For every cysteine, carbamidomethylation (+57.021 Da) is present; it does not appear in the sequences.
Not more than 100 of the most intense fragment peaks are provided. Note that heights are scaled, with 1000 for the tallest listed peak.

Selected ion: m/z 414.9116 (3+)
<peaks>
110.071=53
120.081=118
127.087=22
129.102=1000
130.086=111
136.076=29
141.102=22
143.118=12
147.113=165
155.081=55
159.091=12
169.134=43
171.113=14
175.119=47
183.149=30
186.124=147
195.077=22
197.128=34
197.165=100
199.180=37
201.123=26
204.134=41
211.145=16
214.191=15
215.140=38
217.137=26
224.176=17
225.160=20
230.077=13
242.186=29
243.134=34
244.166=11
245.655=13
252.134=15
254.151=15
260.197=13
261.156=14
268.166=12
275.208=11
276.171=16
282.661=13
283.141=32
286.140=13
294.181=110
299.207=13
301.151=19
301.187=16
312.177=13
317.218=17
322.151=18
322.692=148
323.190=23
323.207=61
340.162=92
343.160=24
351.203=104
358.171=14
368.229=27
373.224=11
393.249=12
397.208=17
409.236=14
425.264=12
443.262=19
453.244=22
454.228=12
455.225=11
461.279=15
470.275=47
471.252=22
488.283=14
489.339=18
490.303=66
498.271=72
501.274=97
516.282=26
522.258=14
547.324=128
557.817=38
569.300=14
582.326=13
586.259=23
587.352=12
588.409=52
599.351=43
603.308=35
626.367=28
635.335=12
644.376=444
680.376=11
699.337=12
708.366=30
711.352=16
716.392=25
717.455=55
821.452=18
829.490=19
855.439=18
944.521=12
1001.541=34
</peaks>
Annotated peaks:
147.113: y1
294.181: y2
393.249: y3
197.128: y3²⁺
490.303: y4
245.655: y4²⁺
547.324: y5
644.376: y6
322.692: y6²⁺
829.490: y8
944.521: y9
1001.541: y10
501.274: y10²⁺
557.817: y11²⁺
242.186: b2
299.207: b3
471.252: b5
599.351: b6
129.102: y1-H2O
130.086: y1-NH3
276.171: y2-H2O
224.176: b2-H2O
225.160: b2-NH3
141.102: b3-H2O²⁺
397.208: b4-NH3
453.244: b5-H2O
454.228: b5-NH3
582.326: b6-NH3
214.191: a2
443.262: a5
409.236: parent-NH3³⁺
230.077: GDG internal
252.134: PGP internal
254.151: GPV internal
286.140: IGD internal
301.151: DGK internal
343.160: IGDG internal
351.203: PGPV internal
358.171: GDGK internal
498.271: PGPVF internal
120.081: imm. F
Best candidate: KIGDGKPGPVFK
Chance of being right: 0.99
Could also be: none in contention
Molecular formula: C58H95N15O15
Precursor mass error: -0.2 ppm
Bond coverage: 11 of 11
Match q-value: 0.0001
Measured neutral mass: 1241.713 Da

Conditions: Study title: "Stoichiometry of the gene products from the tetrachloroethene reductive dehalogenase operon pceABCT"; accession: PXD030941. Sample origin: Dehalobacter restrictus. Proteolytic enzyme: trypsin. The peptide ions were fragmented by HCD; the mass spectrometer was Orbitrap Exploris 480.